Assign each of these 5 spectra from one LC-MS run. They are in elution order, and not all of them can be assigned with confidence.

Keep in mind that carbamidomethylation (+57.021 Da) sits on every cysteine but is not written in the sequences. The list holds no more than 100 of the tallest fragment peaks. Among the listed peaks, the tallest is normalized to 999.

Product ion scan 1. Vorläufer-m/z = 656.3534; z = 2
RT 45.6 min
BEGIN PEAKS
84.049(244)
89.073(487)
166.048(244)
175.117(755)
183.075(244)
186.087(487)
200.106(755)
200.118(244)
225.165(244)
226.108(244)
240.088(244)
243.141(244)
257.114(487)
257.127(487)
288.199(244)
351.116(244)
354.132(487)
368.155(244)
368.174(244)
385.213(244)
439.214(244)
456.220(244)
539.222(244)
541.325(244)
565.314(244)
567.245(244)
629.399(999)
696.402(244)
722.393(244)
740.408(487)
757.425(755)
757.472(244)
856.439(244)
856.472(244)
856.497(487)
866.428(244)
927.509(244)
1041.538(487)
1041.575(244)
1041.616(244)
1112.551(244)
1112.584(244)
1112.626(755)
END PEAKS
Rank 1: AQANAVQQNVLR
Reliability: 0.99
Observed mass: 1310.692 Da
Residues the ladder does not order: A1-Q2, Q7-V10
Peak annotations: y1 at 175.117 | b2-NH3 at 183.075 | b2 at 200.106 | a3 at 243.141 | ANA internal at 257.127 | y2 at 288.199 | b4-NH3 at 368.155 | b5 at 456.220 | y6-NH3 at 740.408 | y6 at 757.425 | y7 at 856.497 | y8 at 927.509 | y9 at 1041.575 | y10 at 1112.626

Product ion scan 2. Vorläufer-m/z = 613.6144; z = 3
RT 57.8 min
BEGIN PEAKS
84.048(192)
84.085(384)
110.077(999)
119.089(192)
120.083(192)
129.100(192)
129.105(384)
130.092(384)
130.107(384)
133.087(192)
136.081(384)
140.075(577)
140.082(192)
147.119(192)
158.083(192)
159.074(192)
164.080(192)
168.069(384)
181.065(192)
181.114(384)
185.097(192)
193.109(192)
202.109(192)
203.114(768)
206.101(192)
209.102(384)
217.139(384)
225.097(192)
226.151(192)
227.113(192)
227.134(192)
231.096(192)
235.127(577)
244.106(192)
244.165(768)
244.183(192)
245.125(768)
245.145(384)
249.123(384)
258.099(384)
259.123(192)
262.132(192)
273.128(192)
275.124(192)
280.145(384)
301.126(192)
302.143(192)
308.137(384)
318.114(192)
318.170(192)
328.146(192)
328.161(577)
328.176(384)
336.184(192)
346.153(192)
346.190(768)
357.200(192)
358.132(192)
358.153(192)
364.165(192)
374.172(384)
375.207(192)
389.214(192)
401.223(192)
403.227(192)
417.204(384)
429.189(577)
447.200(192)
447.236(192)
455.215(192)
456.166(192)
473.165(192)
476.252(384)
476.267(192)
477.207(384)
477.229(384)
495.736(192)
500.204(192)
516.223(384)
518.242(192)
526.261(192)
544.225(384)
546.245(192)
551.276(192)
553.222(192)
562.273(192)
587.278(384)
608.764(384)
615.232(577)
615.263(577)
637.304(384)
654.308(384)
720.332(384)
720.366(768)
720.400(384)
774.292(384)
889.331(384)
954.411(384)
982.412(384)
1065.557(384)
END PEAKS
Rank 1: TEN[Deamidated]GYHAAHHPFTMPK
Reliability: 0.85
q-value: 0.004
Observed mass: 1837.821 Da
Residues the ladder does not order: T1-E2, N3-Y5, H6-A7, A8-H9
Peak annotations: immonium F at 120.083 | y1-H2O at 129.100 | y1 at 147.119 | y2-H2O at 226.151 | y2-NH3 at 227.134 | b2 at 231.096 | y2 at 244.165 | y3-H2O at 357.200 | y3 at 375.207 | y4 at 476.252 | b11^2 at 608.764 | y11^2 at 637.304 | y6 at 720.366 | b7 at 774.292 | a9 at 954.411 | b9 at 982.412 | y9 at 1065.557

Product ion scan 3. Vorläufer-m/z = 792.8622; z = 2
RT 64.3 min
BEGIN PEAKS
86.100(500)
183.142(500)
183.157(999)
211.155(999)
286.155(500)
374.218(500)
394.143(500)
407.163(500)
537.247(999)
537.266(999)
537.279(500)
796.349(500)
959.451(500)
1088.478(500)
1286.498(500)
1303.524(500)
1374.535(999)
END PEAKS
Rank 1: PIANTEYSGDYAQR
Reliability: 0.90
Observed mass: 1583.710 Da
Residues the ladder does not order: P1-A3, N4-T5, S8-D10, A12-R14
Peak annotations: immonium L/I at 86.100 | a2 at 183.142 | y2-NH3 at 286.155 | y3 at 374.218 | GDYA internal at 407.163 | y4 at 537.279 | y7 at 796.349 | y8 at 959.451 | y9 at 1088.478 | y11-NH3 at 1286.498 | y11 at 1303.524

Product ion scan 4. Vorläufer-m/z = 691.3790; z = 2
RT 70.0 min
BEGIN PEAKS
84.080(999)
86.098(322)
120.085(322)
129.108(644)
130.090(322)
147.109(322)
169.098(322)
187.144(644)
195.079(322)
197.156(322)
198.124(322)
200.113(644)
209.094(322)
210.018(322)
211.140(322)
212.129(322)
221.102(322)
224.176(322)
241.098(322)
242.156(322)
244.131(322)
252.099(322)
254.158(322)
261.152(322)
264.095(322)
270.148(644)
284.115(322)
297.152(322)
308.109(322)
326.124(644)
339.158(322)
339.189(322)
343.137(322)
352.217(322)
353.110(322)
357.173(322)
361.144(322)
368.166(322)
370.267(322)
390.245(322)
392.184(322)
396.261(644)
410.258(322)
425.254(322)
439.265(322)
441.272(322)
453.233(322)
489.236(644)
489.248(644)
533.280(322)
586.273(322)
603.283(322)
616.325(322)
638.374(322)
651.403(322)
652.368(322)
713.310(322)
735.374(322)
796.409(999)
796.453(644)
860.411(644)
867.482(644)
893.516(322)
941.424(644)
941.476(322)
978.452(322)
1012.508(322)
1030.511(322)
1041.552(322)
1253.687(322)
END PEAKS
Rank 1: KIQAPLQNPMNK
Reliability: 0.99
Observed mass: 1380.743 Da
Residues the ladder does not order: I2-Q3, P5-L6
Peak annotations: immonium K-NH3 at 84.080 | immonium L/I at 86.098 | y1-NH3 at 130.090 | y1 at 147.109 | b2-H2O at 224.176 | y2-NH3 at 244.131 | y2 at 261.152 | QAP internal at 297.152 | NPM internal at 343.137 | b3-H2O at 352.217 | b7^2 at 390.245 | y3 at 392.184 | b4 at 441.272 | PLQN internal at 453.233 | y4 at 489.248 | y5-NH3 at 586.273 | y5 at 603.283 | b6 at 651.403 | b8 at 893.516 | y8 at 941.476 | y9 at 1012.508 | y11 at 1253.687

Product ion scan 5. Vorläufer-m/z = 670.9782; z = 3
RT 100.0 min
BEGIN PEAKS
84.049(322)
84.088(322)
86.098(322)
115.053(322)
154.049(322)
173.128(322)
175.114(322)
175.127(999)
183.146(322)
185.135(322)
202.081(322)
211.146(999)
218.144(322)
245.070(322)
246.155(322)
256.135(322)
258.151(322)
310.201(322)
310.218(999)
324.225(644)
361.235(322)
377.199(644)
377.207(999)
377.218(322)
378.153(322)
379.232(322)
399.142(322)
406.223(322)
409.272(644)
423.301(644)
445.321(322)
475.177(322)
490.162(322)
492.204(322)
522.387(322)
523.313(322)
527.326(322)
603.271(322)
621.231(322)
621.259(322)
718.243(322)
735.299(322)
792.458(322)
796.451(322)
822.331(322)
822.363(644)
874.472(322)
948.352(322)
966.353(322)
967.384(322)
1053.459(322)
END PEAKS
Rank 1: IPIVVNSSM[Oxidation]SGSSNEDMAR with an M+1 precursor
Reliability: 0.80
Close rivals: IPIVVN[Deamidated]SSM[Oxidation]SGSSNEDMAR (confidence 0.15)
Observed mass: 2009.913 Da (M+1 peak)
Peak annotations for the first candidate: immonium L/I at 86.098 | y1 at 175.114 | a2 at 183.146 | b2 at 211.146 | y2 at 246.155 | b3 at 324.225 | y3 at 377.199 | PIVV internal at 409.272 | b4 at 423.301 | y9-NH3^2 at 475.177 | NEDM internal at 490.162 | y4 at 492.204 | PIVVN internal at 523.313 | y5-H2O at 603.271 | y5 at 621.259 | y6 at 735.299 | b8-H2O at 792.458 | y7 at 822.331 | y9-H2O at 948.352 | y9 at 966.353 | y10 at 1053.459

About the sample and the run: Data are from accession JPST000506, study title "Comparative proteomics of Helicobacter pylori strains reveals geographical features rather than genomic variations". Sample conditions: organism: Helicobacter pylori. Proteins were cut into peptides with trypsin.